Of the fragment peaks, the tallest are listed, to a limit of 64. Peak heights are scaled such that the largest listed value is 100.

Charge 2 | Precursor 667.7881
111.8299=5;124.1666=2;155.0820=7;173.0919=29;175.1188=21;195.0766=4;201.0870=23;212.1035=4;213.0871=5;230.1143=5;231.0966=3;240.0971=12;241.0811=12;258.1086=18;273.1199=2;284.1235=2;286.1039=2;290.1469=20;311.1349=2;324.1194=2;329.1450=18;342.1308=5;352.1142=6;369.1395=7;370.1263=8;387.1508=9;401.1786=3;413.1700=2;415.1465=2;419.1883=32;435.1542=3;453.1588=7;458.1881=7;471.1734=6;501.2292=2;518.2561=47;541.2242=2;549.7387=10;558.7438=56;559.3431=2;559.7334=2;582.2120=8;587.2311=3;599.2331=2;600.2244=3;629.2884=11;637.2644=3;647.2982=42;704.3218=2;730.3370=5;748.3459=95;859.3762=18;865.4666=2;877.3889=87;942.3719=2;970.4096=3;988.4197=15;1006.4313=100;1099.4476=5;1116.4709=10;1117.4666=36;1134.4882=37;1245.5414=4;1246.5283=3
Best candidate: AEQEETEVEDR
Confidence: confident
Modifications: none
Molecular formula: C52H83N15O26
Calculated mass: 1333.5634 Da
Intensity explained: 85%
Protein match: Phosphatidylinositol 5-phosphate 4-kinase type-2 beta (Pip4k2b, O88377)
Precursor neutral mass: 1333.562 Da
Peak annotations:
a2 173.0919
y1 175.1188
b2 201.0870
int ET-H2O 213.0871
int EQ-CO 230.1143
int ET 231.0966
int EQ-H2O 240.0971
int EQ 258.1086
y2-NH3 273.1199
y2 290.1469
b3-H2O 311.1349
b3 329.1450
int EQE-H2O 369.1395
int EQE 387.1508
y3-H2O 401.1786
y3 419.1883
b4 458.1881
y4-NH3 501.2292
y4 518.2561
y9-H2O²⁺ 558.7438
b5 587.2311
y5-H2O 629.2884
y5 647.2982
y6-H2O 730.3370
y6 748.3459
y7-H2O 859.3762
y7 877.3889
y8-H2O 988.4197
y8 1006.4313
y9-H2O 1116.4709
y9-NH3 1117.4666
y9 1134.4882

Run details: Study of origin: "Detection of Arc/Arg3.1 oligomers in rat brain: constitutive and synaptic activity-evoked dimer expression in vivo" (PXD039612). The biological material was derived from Rattus norvegicus. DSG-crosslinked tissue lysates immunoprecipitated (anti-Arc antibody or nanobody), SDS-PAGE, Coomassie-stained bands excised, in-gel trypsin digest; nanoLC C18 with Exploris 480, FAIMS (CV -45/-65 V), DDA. The peptides come from proteins digested with trypsin. Setup: Orbitrap Exploris 480, HCD.